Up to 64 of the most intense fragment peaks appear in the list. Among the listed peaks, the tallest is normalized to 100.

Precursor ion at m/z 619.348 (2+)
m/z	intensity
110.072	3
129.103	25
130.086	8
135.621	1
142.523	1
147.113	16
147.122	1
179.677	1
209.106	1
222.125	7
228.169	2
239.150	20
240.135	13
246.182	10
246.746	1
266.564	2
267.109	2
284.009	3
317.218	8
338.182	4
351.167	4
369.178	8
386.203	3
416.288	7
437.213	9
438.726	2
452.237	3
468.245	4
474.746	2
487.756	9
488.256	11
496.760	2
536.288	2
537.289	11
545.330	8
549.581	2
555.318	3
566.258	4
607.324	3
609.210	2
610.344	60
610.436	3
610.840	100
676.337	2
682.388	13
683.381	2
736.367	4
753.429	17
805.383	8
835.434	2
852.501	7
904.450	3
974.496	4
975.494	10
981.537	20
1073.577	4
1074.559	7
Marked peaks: y1 +K (147.113), y2 +V (246.182), y3 +A (317.218), y4 +V (416.288), y5 +E (545.330), y6 +H (682.388), y7 +A (753.429), y8 +V (852.501), y9 +E (981.537), y10^2 +K (555.318), b3 +QKE (386.203), b9^2 (496.760), y1-H2O (129.103), y1-NH3 (130.086), y2-H2O (228.169), b2-H2O (239.150), b2-NH3 (240.135), b3-NH3 (369.178), b4-NH3 (468.245), b6-NH3 (676.337), b6-H2O^2 (338.182), b7-NH3 (805.383), b8-NH3 (904.450), b8-H2O^2 (452.237), b9-H2O (974.496), b9-NH3 (975.494), b9-H2O^2 (487.756), b10-H2O (1073.577), b10-NH3 (1074.559), b10-H2O^2 (537.289), precursor-H2O^2 (610.344), precursor-NH3^2 (610.840), int HE (267.109), int EVAH (437.213), immonium H (110.072)
Proposed sequence: QKEVAHEVAVK
Posterior probability: 0.99
Next best: none
Modified residues: none
Calculated mass: 1236.6826 Da
Matched intensity: 87%
Backbone bonds with an ion: 10 of 10
Taxon: Homo sapiens
Stretches of unproven order: none

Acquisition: Sample species: Homo sapiens. The proteins underwent trypsin digestion. Fragmented using HCD.